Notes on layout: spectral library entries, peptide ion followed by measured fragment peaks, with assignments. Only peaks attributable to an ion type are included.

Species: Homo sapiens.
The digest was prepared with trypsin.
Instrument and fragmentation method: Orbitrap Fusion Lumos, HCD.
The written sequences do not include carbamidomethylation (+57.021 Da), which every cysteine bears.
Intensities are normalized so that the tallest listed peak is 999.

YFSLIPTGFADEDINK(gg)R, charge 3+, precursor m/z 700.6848
173.129 : 76 <int(SL-28)>; 175.120 : 78 <y1>; 201.123 : 128 <int(SL)>; 283.144 : 473 <a2>; 311.138 : 156 <b2>
380.160 : 146 <b3-18>; 398.170 : 105 <b3>; 493.240 : 127 <b4-18>; 531.302 : 129 <y3>; 589.261 : 128 <int(PTGFAD)>
644.385 : 185 <y4>; 730.355 : 125 <y12-17^2>; 738.860 : 999 <y12^2>; 759.420 : 87 <y5>; 795.395 : 146 <y13^2>
870.432 : 99 <y6-18>; 888.452 : 217 <y6>; 1003.480 : 332 <y7>; 1074.514 : 311 <y8>; 1278.607 : 231 <y10>
1476.706 : 363 <y12>
Chance of being right: 99%